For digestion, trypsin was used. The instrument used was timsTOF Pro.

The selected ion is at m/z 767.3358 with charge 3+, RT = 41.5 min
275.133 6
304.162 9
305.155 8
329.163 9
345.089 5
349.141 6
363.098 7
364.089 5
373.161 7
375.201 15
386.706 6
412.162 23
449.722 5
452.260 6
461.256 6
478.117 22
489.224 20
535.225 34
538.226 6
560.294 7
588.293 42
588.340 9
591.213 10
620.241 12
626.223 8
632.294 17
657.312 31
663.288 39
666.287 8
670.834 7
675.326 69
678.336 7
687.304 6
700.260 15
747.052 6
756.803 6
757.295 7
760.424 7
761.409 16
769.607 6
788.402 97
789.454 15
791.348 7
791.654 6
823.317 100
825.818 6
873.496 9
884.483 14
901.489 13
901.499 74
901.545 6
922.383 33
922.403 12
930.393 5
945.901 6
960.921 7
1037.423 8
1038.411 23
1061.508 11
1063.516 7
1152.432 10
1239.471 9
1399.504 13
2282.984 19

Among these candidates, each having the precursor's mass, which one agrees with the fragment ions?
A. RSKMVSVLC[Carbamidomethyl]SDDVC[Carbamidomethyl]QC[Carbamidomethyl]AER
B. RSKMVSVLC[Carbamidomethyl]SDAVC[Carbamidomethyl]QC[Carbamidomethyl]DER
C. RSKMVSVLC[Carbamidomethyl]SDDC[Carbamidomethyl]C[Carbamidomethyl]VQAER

Best fit: A
Matched b and y ions by option: 15 for A, 9 for B and 11 for C.

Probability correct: 0.90
Fragment matches:
304.16	y2
345.09	internal-C[Carbamidomethyl]SD-H2O
363.10	internal-C[Carbamidomethyl]SD
375.20	y3
412.16	y6++
535.23	y4
620.24	y10++
663.29	y5
700.26	y11++
756.80	y12++
823.32	y6
901.55	b8
922.38	y7
1037.42	y8
1152.43	y9
1239.47	y10
1399.50	y11